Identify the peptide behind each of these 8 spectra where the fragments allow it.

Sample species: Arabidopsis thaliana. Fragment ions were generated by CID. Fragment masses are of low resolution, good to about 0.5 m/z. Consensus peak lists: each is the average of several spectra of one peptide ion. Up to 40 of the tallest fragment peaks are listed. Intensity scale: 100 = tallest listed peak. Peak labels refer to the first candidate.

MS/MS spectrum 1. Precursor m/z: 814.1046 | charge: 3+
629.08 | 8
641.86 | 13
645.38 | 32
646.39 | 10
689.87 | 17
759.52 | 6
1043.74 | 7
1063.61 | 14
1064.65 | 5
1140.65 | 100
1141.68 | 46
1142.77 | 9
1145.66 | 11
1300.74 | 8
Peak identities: 645.38 y5+, 1043.74 y9+, 1140.65 y10+ +P, 689.87 y12++ +TH, 1300.74 b9+, 1145.66 b8-H2O+, 641.86 b9-H2O++, 646.39 y5+ iso1, 1141.68 y10+ iso1
Peptide: (itraq8)-VAVQMNDTHPTLAIPELMR 60%; alternatively anything else 40%

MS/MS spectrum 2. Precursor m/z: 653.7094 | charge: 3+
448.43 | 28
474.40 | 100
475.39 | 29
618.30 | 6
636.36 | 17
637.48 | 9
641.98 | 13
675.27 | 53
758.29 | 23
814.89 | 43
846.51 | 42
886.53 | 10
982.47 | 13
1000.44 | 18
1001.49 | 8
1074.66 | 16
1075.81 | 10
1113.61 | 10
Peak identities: 675.27 y6+, 1000.44 y9+ +DPI, 1113.61 y10+ +I, 846.51 b5+, 1074.66 b7+ +ID, 758.29 b11++, 814.89 b12++ +L, 982.47 y9-H2O+, 1001.49 y9+ iso1, 1075.81 b7+ iso1
Peptide: (itraq8)-VIVTEIDPIC(cam)ALQAL 90%
Elemental formula: C81[13C]7H151N20[15N]O26S
Calculated monoisotopic mass: 1958.1065 Da
Backbone bonds with an ion: 6 of 14
Order not shown by the fragments: V1-E5, P8-I9, C10-A11, Q13-L15

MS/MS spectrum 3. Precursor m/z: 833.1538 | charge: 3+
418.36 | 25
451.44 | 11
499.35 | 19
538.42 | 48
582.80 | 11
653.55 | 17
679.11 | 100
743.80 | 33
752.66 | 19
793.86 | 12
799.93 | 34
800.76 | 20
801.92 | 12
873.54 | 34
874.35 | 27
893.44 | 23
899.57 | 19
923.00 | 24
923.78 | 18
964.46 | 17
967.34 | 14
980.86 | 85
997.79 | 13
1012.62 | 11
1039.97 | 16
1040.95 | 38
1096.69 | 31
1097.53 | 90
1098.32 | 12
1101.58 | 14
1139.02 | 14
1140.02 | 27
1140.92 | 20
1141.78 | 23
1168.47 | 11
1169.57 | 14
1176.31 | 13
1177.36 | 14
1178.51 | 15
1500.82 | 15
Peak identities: 451.44 y1+ +K(itraq8), 538.42 y2+ +S, 653.55 y3+ +D, 899.57 y5+ +FV, 1012.62 y6+ +L, 1141.78 y7+ +E, 1500.82 y10+ +PFD, 967.34 y11++ +K(itraq8), 1040.95 y12++ +F, 418.36 b1+ +(itraq8)-L, 997.79 b3+ +FK(itraq8), 499.35 b3++, 679.11 b6++ +PFD, 743.80 b7++ +E, 799.93 b8++ +L, 873.54 b9++ +F, 923.00 b10++ +V, 980.86 b11++ +D
Peptide: (itraq8)-LFK(itraq8)PFDELFVDSK(itraq8) 99%
Elemental formula: C98[13C]21H185N24[15N]3O30
Calculated monoisotopic mass: 2496.4396 Da
Backbone bonds with an ion: 10 of 12
Order not shown by the fragments: P4-D6

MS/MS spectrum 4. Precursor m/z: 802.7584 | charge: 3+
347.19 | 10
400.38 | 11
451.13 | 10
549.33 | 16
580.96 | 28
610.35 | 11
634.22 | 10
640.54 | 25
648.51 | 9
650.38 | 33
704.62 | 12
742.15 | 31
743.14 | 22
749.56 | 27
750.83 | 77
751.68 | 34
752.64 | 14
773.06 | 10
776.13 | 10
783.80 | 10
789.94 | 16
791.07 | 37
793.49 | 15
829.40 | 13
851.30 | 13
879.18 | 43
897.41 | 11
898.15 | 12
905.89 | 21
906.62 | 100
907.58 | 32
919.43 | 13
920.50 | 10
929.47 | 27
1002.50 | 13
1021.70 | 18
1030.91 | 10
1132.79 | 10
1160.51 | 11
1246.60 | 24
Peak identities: 347.19 y3+ +DGR, 549.33 y4+ +W(ox), 650.38 y5+ +T, 749.56 y6+ +V, 919.43 y8+ +GL, 1160.51 y11+ +PSG, 580.96 y11++, 750.83 y14++ +PEN, 793.49 b4+, 906.62 b5+ +L, 1132.79 b7+ +PE, 773.06 b12++, 829.40 b13++ +L, 879.18 b14++ +V, 929.47 b15++ +T, 1030.91 b16++ +W(ox), 1021.70 b16-H2O++, 907.58 b5+ iso1
Peptide: (itraq8)-FLDLLPENPSGGLVTW(ox)DGR 99%
Elemental formula: C102[13C]7H168N27[15N]O33
Calculated monoisotopic mass: 2405.2534 Da
Backbone bonds with an ion: 10 of 18
Order not shown by the fragments: F1-L4, P6-E7, P9-G11, D17-R19

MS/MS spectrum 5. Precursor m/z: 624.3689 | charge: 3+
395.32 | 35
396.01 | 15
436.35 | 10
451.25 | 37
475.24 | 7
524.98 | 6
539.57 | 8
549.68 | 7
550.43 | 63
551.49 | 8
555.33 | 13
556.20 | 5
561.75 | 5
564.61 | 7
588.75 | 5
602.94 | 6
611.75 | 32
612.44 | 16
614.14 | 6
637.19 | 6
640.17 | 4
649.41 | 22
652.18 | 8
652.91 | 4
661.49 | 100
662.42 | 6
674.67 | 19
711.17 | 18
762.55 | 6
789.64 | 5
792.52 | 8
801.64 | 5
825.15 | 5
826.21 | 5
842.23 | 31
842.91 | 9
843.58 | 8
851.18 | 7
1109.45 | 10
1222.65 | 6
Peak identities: 451.25 y1+ +K(itraq8), 550.43 y2+ +V, 649.41 y3+ +V, 762.55 y4+ +L, 436.35 b1+ +(itraq8)-M, 1109.45 b7+, 555.33 b7++, 1222.65 b8+ +L, 611.75 b8++, 661.49 b9++ +V, 711.17 b10++ +V, 602.94 b8-H2O++, 551.49 y2+ iso1
Peptide: (itraq8)-MPNIYN(deam)ALVVK(itraq8) 55%; alternatively (itraq8)-MPN(deam)IYNALVVK(itraq8) 45%
The site of the modification is ambiguous.

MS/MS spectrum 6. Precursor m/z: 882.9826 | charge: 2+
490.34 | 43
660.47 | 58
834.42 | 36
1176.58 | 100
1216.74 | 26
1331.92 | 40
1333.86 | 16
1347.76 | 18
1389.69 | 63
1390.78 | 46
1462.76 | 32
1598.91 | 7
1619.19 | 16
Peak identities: 834.42 y7+, 1176.58 y11+, 1389.69 y13+ +NV, 490.34 b2+ +(itraq8)-AN, 660.47 b4+ +VA, 1216.74 b10+, 1331.92 b11+ +D, 1390.78 y13+ iso1
Peptide: (itraq8)-ANVAGTLTLADVC(cam)R 99%
Elemental formula: C67[13C]7H129N22[15N]O24S
Calculated monoisotopic mass: 1763.9507 Da
Backbone bonds with an ion: 7 of 13
Order not shown by the fragments: G5-L7, T8-A10, V12-R14

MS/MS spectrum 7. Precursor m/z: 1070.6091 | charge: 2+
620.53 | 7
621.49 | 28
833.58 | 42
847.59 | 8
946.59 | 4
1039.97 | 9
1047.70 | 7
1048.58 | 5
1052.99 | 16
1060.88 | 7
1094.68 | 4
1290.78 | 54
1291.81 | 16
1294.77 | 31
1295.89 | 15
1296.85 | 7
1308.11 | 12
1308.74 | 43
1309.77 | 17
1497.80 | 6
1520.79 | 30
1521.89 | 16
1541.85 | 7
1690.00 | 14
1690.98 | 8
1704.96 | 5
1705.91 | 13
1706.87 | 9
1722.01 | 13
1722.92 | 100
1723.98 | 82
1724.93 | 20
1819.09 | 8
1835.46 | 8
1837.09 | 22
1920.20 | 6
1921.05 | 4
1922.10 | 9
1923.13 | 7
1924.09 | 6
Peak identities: 621.49 y3+ +GLK(itraq8), 1294.77 y9+, 1722.92 y13+, 1094.68 b7+, 1308.74 b9+ +TL, 1690.00 b13+, 1704.96 y13-H2O+, 1705.91 y13-NH3+, 1290.78 b9-H2O+, 1291.81 b9-H2O+ iso1, 1295.89 y9+ iso1, 1309.77 b9+ iso1, 1690.98 b13+ iso1, 1706.87 y13-NH3+ iso1, 1723.98 y13+ iso1
Peptide: (itraq8)-LPESDFTTLPNGLK(itraq8) 90%
Elemental formula: C83[13C]14H158N22[15N]2O29
Calculated monoisotopic mass: 2139.2037 Da
Backbone bonds with an ion: 6 of 13
Order not shown by the fragments: P2-D5, F6-T7, T8-L9, P10-N11, G12-L13

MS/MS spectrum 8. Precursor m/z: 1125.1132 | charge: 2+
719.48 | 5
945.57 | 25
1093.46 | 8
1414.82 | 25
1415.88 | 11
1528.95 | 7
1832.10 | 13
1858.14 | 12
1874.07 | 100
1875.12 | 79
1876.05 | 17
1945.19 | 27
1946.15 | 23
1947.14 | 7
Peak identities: 945.57 y8+, 1414.82 y13+, 1528.95 y14+ +N, 1874.07 y17+ +PFT, 1947.14 b16+, 1415.88 y13+ iso1, 1875.12 y17+ iso1
Peptide: (itraq8)-APFTNGLGLENINVTTQR 90%
Elemental formula: C91[13C]7H161N28[15N]O31
Calculated monoisotopic mass: 2248.2118 Da
Backbone bonds with an ion: 5 of 17
Order not shown by the fragments: P2-T4, G6-E10, N11-T16, Q17-R18